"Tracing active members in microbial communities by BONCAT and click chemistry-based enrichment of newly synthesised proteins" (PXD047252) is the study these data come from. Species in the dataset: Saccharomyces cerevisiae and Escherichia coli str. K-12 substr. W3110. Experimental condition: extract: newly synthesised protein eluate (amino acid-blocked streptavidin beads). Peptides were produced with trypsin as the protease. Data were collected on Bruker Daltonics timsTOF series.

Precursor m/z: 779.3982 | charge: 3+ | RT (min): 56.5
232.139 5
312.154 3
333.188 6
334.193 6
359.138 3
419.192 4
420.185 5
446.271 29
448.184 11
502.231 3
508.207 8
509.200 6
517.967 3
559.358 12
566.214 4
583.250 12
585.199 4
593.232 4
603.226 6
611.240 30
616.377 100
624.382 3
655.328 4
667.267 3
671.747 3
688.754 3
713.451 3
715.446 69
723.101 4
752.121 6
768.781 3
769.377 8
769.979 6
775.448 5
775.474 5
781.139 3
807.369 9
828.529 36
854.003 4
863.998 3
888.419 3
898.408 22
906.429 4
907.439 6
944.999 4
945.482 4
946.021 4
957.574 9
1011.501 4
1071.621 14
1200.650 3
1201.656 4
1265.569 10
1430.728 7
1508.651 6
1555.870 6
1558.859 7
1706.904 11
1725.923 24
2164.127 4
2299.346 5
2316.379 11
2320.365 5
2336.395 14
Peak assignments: y6 = 616.377 | y7 = 715.446 | y8 = 828.529 | b6 = 611.240 | y4 = 446.271 | y16 = 1725.923 | y10 = 1071.621 | y5 = 559.358 | a6 = 583.250 | b5 = 448.184 | b12 = 1265.569 | y9 = 957.574 | b8 = 807.369 | y13 = 1430.728 | b14 = 1508.651 | y3 = 333.188 | a5 = 420.185 | y2 = 232.139 | y20 = 2164.127 | b6-18 = 593.232 | y17(2+) = 944.999 | b9 = 906.429 | int. PVVTEE = 655.328 | y11 iso1 = 1201.656 | b9-18 = 888.419 | y11 = 1200.650
First choice: N(deam)GFAGYPVVTEENELVGIITGR - 95%
Calculated mass: 2335.1696 Da; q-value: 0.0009; Protein: Inosine-5'-monophosphate dehydrogenase (guaB, P0ADG8); Residues: 116-137; Protein's organism: Escherichia coli; Observed mass: 2335.173 Da; Order not shown by the fragments: N1-G2, F3-G5, P7-V8, T10-E11, G21-R22